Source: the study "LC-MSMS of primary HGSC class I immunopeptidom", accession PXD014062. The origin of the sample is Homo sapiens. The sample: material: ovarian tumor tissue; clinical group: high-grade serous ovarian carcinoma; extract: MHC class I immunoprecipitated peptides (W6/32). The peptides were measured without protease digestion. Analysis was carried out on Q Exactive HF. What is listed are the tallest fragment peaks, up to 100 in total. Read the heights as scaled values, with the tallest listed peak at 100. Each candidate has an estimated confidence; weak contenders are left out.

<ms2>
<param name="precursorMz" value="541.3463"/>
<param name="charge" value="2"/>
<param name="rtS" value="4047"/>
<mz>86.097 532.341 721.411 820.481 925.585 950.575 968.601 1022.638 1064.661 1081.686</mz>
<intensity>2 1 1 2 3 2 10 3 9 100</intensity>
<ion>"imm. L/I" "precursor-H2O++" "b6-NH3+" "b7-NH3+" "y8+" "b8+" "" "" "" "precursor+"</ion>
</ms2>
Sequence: RPQLRSVLL
How sure: high
Alternatives: none close
Modifications: none
Organism: Homo sapiens